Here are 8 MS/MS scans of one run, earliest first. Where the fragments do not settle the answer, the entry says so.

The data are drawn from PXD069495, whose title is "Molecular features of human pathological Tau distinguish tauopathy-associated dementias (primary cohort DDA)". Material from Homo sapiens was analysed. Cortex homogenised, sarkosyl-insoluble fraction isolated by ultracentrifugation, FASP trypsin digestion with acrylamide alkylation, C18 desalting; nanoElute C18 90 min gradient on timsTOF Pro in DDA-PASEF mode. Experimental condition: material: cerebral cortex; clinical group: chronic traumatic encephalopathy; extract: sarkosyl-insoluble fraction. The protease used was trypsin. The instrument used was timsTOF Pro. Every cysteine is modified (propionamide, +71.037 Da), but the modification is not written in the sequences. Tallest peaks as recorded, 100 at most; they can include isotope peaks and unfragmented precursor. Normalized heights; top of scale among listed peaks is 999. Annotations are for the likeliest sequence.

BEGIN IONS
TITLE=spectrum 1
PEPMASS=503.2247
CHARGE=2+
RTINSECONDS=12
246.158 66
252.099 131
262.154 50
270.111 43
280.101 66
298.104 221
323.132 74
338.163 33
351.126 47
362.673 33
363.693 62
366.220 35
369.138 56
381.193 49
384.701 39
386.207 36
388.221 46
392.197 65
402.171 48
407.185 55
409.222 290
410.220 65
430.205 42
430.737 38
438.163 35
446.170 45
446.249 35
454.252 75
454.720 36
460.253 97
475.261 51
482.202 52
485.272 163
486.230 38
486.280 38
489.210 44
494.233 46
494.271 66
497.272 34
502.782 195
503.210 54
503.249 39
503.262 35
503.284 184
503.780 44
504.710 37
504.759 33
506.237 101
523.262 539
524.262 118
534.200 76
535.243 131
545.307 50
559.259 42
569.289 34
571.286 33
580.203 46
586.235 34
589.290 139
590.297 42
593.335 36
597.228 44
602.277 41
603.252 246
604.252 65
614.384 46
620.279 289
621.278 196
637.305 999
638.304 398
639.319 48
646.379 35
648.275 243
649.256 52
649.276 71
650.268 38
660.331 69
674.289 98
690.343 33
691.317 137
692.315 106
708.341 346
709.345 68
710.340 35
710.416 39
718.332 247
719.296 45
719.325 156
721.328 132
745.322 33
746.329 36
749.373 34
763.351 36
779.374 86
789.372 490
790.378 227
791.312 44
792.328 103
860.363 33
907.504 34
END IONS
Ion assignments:
y2	246.158
y3	409.222
y4	523.262
y5	637.305
y6	708.341
y7	779.374
b3	298.104
b4	369.138
b6	597.228
y3-17	392.197
y4-17	506.237
y5-17	620.279
y6-17	691.317
b4-18	351.126
b6-17	580.203
a3	270.111
y4 M+1	524.262
y5-17 M+1	621.278
y5 M+1	638.304
y6-17 M+1	692.315
y6 M+1	709.345
Top hit: [Glu->pyro-Glu]-EDAANNYAR
Estimated probability: 75%

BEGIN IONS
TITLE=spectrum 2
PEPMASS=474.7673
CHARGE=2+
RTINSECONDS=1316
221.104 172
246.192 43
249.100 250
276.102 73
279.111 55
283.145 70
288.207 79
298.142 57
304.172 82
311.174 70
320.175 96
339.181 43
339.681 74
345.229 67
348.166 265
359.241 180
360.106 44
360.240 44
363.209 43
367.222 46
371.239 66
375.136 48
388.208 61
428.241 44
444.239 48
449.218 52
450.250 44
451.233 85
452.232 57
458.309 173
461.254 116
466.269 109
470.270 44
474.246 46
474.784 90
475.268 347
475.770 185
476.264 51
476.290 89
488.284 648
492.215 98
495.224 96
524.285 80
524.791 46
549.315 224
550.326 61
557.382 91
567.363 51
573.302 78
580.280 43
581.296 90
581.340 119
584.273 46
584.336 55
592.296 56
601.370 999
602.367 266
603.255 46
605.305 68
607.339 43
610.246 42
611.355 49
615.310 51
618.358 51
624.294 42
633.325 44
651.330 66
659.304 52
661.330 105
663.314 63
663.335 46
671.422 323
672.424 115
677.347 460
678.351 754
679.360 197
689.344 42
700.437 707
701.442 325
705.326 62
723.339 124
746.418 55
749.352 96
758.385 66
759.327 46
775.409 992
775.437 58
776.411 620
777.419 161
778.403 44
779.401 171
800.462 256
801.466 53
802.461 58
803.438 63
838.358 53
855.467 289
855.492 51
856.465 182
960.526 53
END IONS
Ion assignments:
y2	288.207
y3	359.241
y4	488.284
y5	601.370
y6	700.437
b2	249.100
b3	348.166
b4	461.254
b6	661.330
y4-18	470.270
y5-17	584.336
a2	221.104
a3	320.175
y6 M+1	701.442
Top hit: [Glu->pyro-Glu]-EHVIEALR
Estimated probability: 50%

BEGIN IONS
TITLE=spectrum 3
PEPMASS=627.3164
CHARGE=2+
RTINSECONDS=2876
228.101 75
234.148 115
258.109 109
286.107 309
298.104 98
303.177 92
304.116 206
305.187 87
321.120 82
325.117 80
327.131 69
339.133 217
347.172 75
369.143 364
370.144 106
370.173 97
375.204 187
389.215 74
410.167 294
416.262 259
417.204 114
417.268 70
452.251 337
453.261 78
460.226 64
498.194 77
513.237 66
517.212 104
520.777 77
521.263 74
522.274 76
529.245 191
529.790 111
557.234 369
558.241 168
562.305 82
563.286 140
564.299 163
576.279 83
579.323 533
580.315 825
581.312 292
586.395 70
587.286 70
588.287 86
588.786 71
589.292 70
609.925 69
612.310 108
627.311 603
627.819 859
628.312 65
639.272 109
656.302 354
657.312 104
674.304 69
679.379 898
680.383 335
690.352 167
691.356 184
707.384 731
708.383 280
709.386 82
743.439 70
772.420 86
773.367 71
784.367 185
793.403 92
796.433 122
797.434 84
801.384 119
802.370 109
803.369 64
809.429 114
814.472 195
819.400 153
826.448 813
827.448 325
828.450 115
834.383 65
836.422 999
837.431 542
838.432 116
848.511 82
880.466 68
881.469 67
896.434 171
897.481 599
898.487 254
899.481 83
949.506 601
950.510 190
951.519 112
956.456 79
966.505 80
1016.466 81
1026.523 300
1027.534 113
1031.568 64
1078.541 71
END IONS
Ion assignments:
y2	234.148
y3	305.187
y4	452.251
y5	580.315
y6	679.379
y7	826.448
y8	897.481
y9	1026.523
b3	228.101
b7	674.304
b8	802.370
y5-18	562.305
y5-17	563.286
y7-17	809.429
y8-17	880.466
b4-18	339.133
b5-18	410.167
b6-18	557.234
b7-18	656.302
b8-18	784.367
precursor(2+)	627.311
int GEA	258.109
int QFA	347.172
int FVQ	375.204
int FVQF	522.274
b6-18 M+1	558.241
y6 M+1	680.383
b8 M+1	803.369
y7 M+1	827.448
y7 M+2	828.450
y8-17 M+1	881.469
y8 M+1	898.487
y9 M+1	1027.534
Top hit: ST[Dehydrated]GEAFVQFASK
Estimated probability: 50%
Close rivals: S[Dehydrated]TGEAFVQFASK 35%

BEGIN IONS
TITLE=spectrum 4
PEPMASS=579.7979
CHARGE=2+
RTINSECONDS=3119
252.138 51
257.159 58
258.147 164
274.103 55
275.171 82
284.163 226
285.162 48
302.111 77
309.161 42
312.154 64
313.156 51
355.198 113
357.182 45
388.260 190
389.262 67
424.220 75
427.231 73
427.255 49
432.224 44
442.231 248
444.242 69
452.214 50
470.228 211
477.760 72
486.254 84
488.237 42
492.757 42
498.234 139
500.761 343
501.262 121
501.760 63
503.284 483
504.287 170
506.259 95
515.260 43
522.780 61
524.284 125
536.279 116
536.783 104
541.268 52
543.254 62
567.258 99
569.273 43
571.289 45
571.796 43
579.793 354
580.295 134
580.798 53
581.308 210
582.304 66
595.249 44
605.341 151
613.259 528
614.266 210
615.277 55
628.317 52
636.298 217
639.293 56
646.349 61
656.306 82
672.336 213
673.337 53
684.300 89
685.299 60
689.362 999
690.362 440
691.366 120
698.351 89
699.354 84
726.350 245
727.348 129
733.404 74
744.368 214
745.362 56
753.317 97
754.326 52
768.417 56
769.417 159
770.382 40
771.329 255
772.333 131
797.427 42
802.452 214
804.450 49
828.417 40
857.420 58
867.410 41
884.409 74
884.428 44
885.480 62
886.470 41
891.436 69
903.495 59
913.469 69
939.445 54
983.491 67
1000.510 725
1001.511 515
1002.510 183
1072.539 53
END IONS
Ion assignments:
y2	275.171
y3	388.260
y4	503.284
y5	689.362
y6	802.452
y7	885.480
y8	1000.510
y8(2+)	500.761
y9(2+)	536.279
b3	274.103
b5	470.228
b6	656.306
b7	771.329
b8	884.409
y2-17	258.147
y4-17	486.254
y5-17	672.336
y8-17	983.491
b5-18	452.214
b7-18	753.317
a5	442.231
precursor-17(2+)	571.289
precursor(2+)	579.793
int DT[Dehydrated]L	312.154
int DT[Dehydrated]LW	498.234
int WDIQ	543.254
y3 M+1	389.262
y8(2+) M+1	501.262
y8(2+) M+2	501.760
y4 M+1	504.287
y9(2+) M+1	536.783
precursor(2+) M+1	580.295
precursor(2+) M+2	580.798
y5-17 M+1	673.337
y5 M+1	690.362
y5 M+2	691.366
b7-18 M+1	754.326
b7 M+1	772.333
y8 M+1	1001.511
y8 M+2	1002.510
Top hit: SADT[Dehydrated]LWDIQK
Estimated probability: 65%
Close rivals: SAD[Dehydrated]TLWDIQK 25%

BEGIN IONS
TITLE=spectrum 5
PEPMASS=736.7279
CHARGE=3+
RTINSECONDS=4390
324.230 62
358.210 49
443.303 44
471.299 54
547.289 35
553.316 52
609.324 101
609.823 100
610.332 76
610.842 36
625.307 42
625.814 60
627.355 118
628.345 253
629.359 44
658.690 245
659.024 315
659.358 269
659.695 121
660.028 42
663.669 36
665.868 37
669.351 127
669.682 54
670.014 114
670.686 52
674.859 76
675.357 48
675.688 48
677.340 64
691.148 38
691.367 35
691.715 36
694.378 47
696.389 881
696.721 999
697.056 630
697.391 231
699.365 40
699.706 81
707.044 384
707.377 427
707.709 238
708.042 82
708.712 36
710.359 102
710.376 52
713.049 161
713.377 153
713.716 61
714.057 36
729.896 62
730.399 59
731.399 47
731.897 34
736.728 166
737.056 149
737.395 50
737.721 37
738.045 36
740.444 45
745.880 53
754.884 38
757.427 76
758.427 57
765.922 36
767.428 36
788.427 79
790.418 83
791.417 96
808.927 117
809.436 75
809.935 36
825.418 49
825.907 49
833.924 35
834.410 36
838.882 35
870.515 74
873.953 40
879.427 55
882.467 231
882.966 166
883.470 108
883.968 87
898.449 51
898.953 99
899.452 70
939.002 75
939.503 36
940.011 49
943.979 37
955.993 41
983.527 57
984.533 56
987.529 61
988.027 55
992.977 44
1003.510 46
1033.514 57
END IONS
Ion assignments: nothing assigned
Top hit: unidentified

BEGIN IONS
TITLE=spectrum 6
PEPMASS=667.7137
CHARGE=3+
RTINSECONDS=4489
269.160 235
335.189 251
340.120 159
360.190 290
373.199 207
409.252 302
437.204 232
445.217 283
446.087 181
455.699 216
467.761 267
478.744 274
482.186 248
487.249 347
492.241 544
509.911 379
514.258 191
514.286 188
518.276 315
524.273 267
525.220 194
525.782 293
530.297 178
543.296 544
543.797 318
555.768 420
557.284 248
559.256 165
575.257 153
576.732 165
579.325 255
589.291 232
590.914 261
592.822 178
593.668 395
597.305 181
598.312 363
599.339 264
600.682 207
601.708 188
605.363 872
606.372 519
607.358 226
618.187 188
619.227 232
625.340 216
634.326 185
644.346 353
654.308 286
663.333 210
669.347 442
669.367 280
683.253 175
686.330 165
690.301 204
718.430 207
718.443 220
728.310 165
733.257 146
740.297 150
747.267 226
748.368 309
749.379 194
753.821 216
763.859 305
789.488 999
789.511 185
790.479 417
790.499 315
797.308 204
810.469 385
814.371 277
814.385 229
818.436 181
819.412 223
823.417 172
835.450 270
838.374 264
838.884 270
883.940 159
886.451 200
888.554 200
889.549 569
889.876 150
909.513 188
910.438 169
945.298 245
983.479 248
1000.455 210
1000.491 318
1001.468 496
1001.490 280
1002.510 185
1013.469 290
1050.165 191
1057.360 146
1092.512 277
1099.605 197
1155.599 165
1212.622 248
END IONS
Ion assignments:
y3	409.252
y5	605.363
y6	718.443
y7	789.488
y8	888.554
b8	886.451
b9	1000.491
b10(2+)	557.284
b11	1212.622
y15-18(2+)	810.469
b6-18	669.347
b9-17(2+)	492.241
b11-17(2+)	598.312
int PVY	360.190
y5 M+1	606.372
b9 M+1	1001.490
Top hit: LSYHVSAQNLVAIPVYVK
Estimated probability: 65%

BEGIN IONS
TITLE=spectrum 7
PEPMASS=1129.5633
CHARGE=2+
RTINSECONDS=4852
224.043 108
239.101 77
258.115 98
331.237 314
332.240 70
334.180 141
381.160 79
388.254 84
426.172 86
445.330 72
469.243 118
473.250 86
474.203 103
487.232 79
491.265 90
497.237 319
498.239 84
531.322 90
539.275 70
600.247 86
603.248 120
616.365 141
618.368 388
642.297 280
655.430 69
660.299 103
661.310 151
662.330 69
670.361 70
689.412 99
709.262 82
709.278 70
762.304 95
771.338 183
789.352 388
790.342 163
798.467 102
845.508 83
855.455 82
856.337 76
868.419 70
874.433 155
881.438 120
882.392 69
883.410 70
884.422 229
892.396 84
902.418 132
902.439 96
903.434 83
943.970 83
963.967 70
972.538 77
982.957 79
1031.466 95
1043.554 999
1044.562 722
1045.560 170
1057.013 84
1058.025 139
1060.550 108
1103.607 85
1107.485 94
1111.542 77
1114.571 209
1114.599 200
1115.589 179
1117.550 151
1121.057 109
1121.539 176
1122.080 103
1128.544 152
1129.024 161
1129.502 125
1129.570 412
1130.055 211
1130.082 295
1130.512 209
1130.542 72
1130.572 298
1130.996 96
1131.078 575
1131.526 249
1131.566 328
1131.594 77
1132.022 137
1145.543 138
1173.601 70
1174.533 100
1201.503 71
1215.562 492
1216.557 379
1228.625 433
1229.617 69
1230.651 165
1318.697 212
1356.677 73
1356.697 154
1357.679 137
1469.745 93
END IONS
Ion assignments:
y3	331.237
y5	618.368
y6	689.412
y9	1043.554
y10	1114.599
y11	1228.625
y12	1356.697
y15(2+)	881.438
b3	334.180
b4	497.237
b5	660.299
b6	789.352
b7	902.439
b10	1215.562
b5-18	642.297
b6-18	771.338
b7-18	884.422
a4	469.243
a7	874.433
precursor-17(2+)	1121.057
precursor(2+)	1129.570
int FYY	474.203
int QACL	487.232
int PEQAC	600.247
int FYYE	603.248
y3 M+1	332.240
b4 M+1	498.239
y9 M+1	1044.562
y9 M+2	1045.560
b10 M+1	1216.557
Top hit: SVFYYEIQNAPEQACLLAK
Estimated probability: 99%

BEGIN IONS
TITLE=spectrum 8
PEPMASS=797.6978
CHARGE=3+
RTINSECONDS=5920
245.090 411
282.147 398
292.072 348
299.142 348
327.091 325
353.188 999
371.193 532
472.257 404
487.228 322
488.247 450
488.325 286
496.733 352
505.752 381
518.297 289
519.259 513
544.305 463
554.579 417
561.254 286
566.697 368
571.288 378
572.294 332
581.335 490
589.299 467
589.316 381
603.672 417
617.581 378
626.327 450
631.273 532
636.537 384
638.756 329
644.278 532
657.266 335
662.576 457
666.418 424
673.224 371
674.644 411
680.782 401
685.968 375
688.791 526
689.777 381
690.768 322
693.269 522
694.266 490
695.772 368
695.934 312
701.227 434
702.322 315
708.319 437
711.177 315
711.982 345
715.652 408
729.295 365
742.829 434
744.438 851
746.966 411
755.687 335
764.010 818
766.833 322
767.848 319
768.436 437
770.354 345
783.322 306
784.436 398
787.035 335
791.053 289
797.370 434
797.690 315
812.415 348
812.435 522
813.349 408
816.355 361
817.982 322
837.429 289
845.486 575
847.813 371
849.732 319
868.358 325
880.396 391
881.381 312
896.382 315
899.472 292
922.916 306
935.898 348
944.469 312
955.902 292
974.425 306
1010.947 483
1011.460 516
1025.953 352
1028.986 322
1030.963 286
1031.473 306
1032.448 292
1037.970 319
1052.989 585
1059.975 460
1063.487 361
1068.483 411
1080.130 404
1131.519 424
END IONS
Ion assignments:
y6	744.438
y7	845.486
y18(2+)	1010.947
y21(2+)	1131.519
b4	371.193
b6	589.299
b3-18	282.147
b6-18	571.288
Top hit: EVAAFAQFGSDLDAATQQLLSR with an iron(III) ion in place of three protons (+52.911 Da); the site is not settled
Estimated probability: 40%